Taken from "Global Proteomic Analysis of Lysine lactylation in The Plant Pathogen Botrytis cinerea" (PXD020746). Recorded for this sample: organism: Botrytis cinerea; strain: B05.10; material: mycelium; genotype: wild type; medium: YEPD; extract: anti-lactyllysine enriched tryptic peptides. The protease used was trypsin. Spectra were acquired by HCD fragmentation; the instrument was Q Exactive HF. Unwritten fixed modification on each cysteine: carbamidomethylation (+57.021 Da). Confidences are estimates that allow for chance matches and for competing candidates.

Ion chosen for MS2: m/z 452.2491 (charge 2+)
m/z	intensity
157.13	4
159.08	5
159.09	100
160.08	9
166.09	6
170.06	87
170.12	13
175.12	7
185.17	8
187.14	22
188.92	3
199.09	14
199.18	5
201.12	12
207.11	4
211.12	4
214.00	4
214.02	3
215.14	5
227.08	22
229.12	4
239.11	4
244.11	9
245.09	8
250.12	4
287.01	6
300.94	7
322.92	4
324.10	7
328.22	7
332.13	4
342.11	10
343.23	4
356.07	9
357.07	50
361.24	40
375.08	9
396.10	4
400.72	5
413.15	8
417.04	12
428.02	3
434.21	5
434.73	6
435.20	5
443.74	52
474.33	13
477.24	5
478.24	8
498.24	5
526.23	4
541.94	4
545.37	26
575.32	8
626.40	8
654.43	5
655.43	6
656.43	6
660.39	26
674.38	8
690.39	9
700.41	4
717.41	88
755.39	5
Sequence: WGDAIK(hib)K - uncertain, 60%; alternatively WGDAIKK(hib) - outside chance, 30%
The fragments leave the site open.
Precursor neutral mass: 902.484 Da
Marked peaks (top candidate): 159.09 (W immonium) | 244.11 (b(2)) | 328.22 (int(IK(hib))) | 343.23 (y(2)-H2O) | 361.24 (y(2)) | 443.74 (precursor-NH3++) | 474.33 (y(3)) | 545.37 (y(4)) | 660.39 (y(5)) | 717.41 (y(6))